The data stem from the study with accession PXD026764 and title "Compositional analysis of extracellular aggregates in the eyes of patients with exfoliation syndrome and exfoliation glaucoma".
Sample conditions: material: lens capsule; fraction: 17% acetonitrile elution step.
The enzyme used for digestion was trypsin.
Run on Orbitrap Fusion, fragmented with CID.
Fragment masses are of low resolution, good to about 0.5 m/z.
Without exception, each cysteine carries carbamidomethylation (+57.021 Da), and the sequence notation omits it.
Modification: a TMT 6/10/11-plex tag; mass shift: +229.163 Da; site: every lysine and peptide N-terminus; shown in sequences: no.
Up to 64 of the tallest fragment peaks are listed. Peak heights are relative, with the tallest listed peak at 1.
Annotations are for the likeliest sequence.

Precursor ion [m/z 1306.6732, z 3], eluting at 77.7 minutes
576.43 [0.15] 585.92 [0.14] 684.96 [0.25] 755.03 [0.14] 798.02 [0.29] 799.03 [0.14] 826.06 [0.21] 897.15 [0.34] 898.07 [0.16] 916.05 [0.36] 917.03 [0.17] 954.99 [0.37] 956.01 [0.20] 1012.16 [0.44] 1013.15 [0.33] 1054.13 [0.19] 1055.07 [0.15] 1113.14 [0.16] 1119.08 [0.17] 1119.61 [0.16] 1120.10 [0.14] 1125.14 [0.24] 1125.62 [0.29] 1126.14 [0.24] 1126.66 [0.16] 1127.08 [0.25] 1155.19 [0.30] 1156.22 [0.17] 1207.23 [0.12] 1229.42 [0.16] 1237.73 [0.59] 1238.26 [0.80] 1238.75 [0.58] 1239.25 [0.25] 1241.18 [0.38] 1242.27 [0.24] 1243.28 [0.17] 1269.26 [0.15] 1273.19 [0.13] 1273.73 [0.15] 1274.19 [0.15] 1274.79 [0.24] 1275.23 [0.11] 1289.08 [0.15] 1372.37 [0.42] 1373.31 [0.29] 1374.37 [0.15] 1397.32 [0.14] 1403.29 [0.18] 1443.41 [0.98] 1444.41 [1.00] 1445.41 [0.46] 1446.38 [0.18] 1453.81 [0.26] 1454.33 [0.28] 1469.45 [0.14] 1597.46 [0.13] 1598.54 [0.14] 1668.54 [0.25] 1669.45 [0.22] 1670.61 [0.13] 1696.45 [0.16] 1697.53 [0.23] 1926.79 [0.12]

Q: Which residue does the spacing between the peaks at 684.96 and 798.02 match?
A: The observed gap, 113.06, agrees with the residue mass of leucine or isoleucine (L/I), 113.08.

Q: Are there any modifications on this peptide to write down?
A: No, there is none to report.

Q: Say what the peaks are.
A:
1444.41,y29-H2O^2+
1443.41,b12
1238.26,y24^2+
1012.16,b7
1372.37,b11
897.15,b6
1013.15,b7 13C
1155.19,y11
798.02,b5
1373.31,b11 13C
1125.62,y21^2+
1453.81,y29^2+
684.96,b4
1668.54,b15
1669.45,b15 13C
826.06,y8
1054.13,y10
1403.29,y28^2+
1156.22,y11 13C
1113.14,b8
898.07,b6 13C
1273.73,y25^2+
1055.07,y10 13C
755.03,y7
585.92,b3
799.03,b5 13C
1397.32,y13
1597.46,y15 or b14

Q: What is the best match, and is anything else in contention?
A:
#1 QVEVIVDTGAMAPGAPQVQAEEAELTVEAGHTATLR 0.99